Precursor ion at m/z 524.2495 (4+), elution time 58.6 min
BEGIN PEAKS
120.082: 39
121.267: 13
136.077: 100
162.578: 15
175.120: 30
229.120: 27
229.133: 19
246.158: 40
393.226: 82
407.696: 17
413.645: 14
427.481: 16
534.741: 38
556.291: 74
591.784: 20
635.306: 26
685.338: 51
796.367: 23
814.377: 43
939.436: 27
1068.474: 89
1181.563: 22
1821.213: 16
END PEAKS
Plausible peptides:
1. C(cam)SSVKYDVEIVEEYFAR - firm, 99%
Modifications: carbamidomethylation on C1 | Calculated monoisotopic mass: 2092.9776 Da | Mass error: -4.1 ppm | Matched intensity: 86% | Backbone bonds with an ion: 9 of 16 | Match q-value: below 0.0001 | Measured neutral mass: 2092.969 Da
Peaks accounted for: 120.082 (immonium F); 136.077 (immonium Y); 175.120 (y1); 229.120 (int(VE)); 229.133 (y2-NH3); 246.158 (y2); 393.226 (y3); 407.696 (y6++); 534.741 (b9++); 556.291 (y4); 685.338 (y5); 796.367 (y6-H2O); 814.377 (y6); 939.436 (b8); 1068.474 (b9); 1181.563 (b10)

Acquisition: Proteolytic enzyme: trypsin. The measurements used Orbitrap Exploris 480 as the mass spectrometer and HCD for fragmentation.